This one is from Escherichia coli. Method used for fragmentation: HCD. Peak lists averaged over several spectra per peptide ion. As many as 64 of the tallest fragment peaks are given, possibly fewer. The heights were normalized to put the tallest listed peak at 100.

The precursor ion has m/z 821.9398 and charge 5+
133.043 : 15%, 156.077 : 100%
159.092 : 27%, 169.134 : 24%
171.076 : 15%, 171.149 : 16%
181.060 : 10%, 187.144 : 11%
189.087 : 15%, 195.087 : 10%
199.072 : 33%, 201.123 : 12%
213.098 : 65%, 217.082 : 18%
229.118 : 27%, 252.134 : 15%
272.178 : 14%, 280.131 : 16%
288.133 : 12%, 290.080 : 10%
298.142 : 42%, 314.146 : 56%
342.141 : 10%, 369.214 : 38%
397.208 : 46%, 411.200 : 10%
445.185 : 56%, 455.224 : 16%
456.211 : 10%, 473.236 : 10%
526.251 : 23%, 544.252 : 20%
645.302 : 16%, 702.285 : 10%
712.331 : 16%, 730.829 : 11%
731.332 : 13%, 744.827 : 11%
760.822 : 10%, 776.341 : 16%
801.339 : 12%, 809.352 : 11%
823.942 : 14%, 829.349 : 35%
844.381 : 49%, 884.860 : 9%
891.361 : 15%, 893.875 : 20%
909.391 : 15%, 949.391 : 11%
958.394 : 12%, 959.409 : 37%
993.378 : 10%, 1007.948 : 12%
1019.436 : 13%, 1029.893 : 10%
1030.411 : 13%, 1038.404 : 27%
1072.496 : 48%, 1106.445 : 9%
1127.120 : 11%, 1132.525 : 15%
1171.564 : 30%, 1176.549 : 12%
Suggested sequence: E(pyro)SVVEWLM(ox)TN(deam)HPHDC(cam)PVC(cam)EEGGNC(cam)HLQDMTVMTGH - secure, 99%
Molecular formula: C169H253N49O59S6
Theoretical neutral mass: 4104.6627 Da
Matched intensity: 65%
Backbone bonds with an ion: 19 of 34
Species: Escherichia coli
Residues whose order the peaks leave open: E1-S2, L7-V17, G21-H25
Fragment matches: immonium C(cam) (133.043) | y1 (156.077) | immonium W (159.092) | a2 (171.076) | b2-18 (181.060) | TN(deam)-28 internal (189.087) | y2-18 (195.087) | b2 (199.072) | TV internal (201.123) | y2 (213.098) | TN(deam) internal (217.082) | VE internal (229.118) | b3-18 (280.131) | C(cam)E internal (290.080) | b3 (298.142) | y3 (314.146) | a4 (369.214) | b4 (397.208) | y4 (445.185) | b5 (526.251) | y5 (544.252) | y6 (645.302) | b6 (712.331) | y7 (776.341) | y15^2 (829.349) | y16-18^2 (884.860) | y8 (891.361) | y16^2 (893.875) | y17-18^2 (949.391) | y17^2 (958.394) | y9 (1019.436) | y18-17^2 (1029.893) | y18-17^2 iso1 (1030.411) | y18^2 (1038.404) | y10 (1132.525)